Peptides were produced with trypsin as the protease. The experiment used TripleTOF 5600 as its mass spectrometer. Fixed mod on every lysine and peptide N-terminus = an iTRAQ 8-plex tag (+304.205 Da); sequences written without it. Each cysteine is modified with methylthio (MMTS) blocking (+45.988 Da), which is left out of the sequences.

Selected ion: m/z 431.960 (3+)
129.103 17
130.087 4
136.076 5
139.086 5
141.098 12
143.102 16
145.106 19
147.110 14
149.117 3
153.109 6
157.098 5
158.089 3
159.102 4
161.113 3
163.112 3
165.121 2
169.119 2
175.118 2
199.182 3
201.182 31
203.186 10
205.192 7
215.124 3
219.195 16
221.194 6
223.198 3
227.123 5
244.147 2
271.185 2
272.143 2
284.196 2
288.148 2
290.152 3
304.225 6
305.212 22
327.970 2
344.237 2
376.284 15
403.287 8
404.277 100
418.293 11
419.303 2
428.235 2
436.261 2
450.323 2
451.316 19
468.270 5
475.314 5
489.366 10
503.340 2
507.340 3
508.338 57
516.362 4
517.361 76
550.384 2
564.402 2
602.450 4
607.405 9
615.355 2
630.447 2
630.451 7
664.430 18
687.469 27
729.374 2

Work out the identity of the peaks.
ion	m/z
y1 +K	451.32
y2 +G	508.34
y3 +V	607.41
y4 +G	664.43
b1 +V	404.28
b2 +L	517.36
b3 +I	630.45
b4 +G	687.47
a1	376.28
a2	489.37
a3	602.45
internal-GV-CO	129.10
internal-GV	157.10
internal-LIG	284.20
tag ion	305.21

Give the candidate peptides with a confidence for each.
VLIGVGK
Match confidence: 0.99
Alternative assignments: nothing close

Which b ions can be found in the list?
b1, b2, b3 and b4.

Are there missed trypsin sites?
The peptide contains none.

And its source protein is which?
Splicing factor 3B subunit 3 (SF3B3, Q15393), residues 959 to 965.